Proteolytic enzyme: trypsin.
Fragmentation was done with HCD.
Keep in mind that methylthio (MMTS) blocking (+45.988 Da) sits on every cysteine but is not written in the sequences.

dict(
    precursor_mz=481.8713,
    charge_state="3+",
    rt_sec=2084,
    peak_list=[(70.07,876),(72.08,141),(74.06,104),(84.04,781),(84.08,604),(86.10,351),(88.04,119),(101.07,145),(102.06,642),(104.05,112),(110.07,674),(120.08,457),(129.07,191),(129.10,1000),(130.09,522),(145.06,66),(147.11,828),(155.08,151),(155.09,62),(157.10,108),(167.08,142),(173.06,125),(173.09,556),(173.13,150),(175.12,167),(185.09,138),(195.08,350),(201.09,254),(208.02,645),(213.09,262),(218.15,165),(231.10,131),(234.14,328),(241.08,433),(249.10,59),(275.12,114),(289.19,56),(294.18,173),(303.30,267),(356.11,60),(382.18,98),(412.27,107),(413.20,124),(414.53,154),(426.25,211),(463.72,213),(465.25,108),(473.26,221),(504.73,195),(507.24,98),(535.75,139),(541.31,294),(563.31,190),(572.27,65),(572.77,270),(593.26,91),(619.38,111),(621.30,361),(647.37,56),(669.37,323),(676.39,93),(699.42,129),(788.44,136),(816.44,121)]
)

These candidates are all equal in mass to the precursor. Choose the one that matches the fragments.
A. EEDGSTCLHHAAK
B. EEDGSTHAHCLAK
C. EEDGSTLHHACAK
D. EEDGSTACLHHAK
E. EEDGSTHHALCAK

A fits best. b and y ions matched: 12 for A, 8 for B, 8 for C, 8 for D and 8 for E.

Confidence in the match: firm, 99%
Interpreted peaks: 74.06 [y1++], 84.04 [imm(E-H2O)], 84.08 [imm(K-NH3)], 86.10 [imm(L/I)], 88.04 [imm(D)], 102.06 [a1], 110.07 [imm(H)], 129.10 [y1-H2O], 130.09 [y1-NH3], 147.11 [y1], 218.15 [y2], 231.10 [a2], 241.08 [b2-H2O], 289.19 [y3], 356.11 [b3-H2O], 413.20 [y7++], 426.25 [y4], 463.72 [y8++], 507.24 [y9++], 535.75 [y10++], 563.31 [y5], 593.26 [y11++], 676.39 [y6]